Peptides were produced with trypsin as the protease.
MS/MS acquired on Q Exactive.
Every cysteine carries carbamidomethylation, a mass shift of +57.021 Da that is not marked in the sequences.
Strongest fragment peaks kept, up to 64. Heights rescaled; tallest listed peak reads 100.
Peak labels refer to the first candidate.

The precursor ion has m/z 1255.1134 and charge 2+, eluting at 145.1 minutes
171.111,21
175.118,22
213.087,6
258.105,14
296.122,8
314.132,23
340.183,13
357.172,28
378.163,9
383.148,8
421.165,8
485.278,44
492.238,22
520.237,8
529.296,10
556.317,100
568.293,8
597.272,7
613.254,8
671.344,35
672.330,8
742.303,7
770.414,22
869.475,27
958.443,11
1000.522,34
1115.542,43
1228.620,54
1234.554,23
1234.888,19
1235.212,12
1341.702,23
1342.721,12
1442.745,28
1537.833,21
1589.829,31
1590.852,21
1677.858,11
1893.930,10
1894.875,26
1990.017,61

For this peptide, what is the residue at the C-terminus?
Arginine [R].

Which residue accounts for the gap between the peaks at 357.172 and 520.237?
Delta = 163.065; match: tyrosine (Y) (residue mass 163.063).

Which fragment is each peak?
175.118: y1 +R | 485.278: y4 +PNV | 556.317: y5 +A | 671.344: y6 +D | 770.414: y7 +V | 869.475: y8 +V | 1000.522: y9 +M | 1115.542: y10 +D | 1228.620: y11 +I | 1341.702: y12 +I | 1442.745: y13 +T | 1589.829: y14 +F | 1990.017: y18 | 171.111: b2 +VA | 357.172: b4 +AD | 520.237: b5 +Y | 492.238: a5 | 213.087: PD internal | 258.105: AAD internal | 296.122: PDT-18 internal | 314.132: PDT internal | 421.165: AADY internal

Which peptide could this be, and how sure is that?
* VAADYPDTSFTIIDMVVDAPNVR (very high, 99%)

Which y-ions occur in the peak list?
y1, y4, y5, y6, y7, y8, y9, y10, y11, y12, y13, y14 and y18.

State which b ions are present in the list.
b2, b4 and b5.

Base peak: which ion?
The peak at m/z 556.317 comes from y5, that is, the last 5 residues (APNVR), charge 1+.

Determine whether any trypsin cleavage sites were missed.
None were missed.